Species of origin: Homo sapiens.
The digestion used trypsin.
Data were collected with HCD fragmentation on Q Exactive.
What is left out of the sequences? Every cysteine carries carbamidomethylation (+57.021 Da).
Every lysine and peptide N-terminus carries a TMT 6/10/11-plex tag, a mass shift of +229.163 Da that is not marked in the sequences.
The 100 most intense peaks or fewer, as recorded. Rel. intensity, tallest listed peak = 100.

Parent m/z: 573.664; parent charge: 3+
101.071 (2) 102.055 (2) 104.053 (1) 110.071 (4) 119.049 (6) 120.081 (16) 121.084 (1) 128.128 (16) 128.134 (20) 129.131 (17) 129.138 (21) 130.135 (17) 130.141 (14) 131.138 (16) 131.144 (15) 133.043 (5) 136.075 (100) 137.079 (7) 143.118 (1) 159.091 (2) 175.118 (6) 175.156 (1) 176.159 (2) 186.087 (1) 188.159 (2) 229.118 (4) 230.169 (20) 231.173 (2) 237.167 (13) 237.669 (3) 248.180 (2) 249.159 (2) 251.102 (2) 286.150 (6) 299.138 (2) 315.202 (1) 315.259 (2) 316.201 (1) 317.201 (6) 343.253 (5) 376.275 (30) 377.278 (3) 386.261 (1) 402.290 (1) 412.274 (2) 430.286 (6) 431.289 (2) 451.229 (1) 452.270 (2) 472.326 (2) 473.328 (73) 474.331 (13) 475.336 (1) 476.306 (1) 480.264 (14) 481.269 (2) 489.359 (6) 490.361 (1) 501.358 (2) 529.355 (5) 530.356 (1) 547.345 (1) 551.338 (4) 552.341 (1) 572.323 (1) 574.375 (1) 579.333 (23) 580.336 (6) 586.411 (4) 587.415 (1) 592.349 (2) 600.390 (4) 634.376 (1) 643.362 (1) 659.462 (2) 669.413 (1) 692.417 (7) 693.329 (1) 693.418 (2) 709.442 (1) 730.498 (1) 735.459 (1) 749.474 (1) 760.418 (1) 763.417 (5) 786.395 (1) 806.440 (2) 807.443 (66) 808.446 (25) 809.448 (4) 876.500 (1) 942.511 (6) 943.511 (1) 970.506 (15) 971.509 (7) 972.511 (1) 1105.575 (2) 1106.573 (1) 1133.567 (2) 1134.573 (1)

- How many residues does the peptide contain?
  Number of residues: 10.

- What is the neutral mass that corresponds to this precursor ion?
  A neutral mass of 1717.970 Da follows from (m/z − 1.00728) × 3.

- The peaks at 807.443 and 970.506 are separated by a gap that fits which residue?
  Here the gap is 163.063, a match for tyrosine (Y) with its residue mass of 163.063.

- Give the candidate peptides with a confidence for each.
    SYVIDYYLPK, 99%

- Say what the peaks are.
  128.13  reporter ion
128.13  reporter ion
129.13  reporter ion
129.14  reporter ion
130.14  reporter ion
130.14  reporter ion
131.14  reporter ion
131.14  reporter ion
136.08  imm(Y)
137.08  imm(Y) iso1
229.12  internal-ID
230.17  tag ion
231.17  tag ion iso1
237.17  y2^2
237.67  y2^2 iso1
317.20  b1
376.28  y1
377.28  y1 iso1
452.27  a2
473.33  y2
474.33  y2 iso1
475.34  y2 iso2
480.26  b2
481.27  b2 iso1
551.34  a3
552.34  a3 iso1
579.33  b3
580.34  b3 iso1
586.41  y3
587.42  y3 iso1
692.42  b4
693.42  b4 iso1
749.47  y4
807.44  b5
808.45  b5 iso1
809.45  b5 iso2
942.51  a6
943.51  a6 iso1
970.51  b6
971.51  b6 iso1
972.51  b6 iso2
1105.58  a7
1106.57  a7 iso1
1133.57  b7
1134.57  b7 iso1
Likely co-fragmented peptide: VFASELNAGIIK, charge 3, m/z 574.02; its peaks: b2 476.31, y2 489.36, b3 547.35, b4 634.38, y4 659.46, y5 730.50, b5 763.42, b6 876.50